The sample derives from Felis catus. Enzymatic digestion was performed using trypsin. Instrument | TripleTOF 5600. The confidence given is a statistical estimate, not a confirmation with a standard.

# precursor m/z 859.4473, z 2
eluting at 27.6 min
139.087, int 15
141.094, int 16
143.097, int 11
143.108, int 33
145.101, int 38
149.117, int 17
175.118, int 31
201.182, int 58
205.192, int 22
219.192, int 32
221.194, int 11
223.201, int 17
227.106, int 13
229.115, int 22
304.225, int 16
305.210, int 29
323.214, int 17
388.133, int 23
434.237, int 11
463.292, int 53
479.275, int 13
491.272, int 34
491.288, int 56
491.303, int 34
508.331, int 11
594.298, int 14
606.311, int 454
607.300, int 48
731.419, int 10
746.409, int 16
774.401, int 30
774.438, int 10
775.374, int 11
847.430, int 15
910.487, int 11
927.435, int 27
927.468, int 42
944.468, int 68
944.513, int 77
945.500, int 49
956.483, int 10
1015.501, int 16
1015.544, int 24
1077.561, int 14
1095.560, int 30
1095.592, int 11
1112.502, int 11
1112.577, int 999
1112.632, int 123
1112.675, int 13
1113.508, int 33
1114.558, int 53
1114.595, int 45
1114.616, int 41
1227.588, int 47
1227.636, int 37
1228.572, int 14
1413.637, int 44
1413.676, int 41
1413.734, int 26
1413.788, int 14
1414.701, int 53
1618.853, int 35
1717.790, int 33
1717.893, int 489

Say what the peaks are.
175.118: y1 +R, 594.298: y4 +QQY, 847.430: y7 +GPV, 944.513: y8 +P, 1015.544: y9 +A, 1112.577: y10 +P, 1227.588: y11 +D, 491.288: b1 +(itraq8)-W, 606.311: b2 +D, 774.401: b4 +PA, 927.468: y8-NH3, 1095.560: y10-NH3, 910.487: b6-H2O, 463.292: a1, 746.409: a4, 1717.893: prec, 305.210: intact tag

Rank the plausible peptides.
(itraq8)-WDPAPGPVQQYR
Probability correct: 99%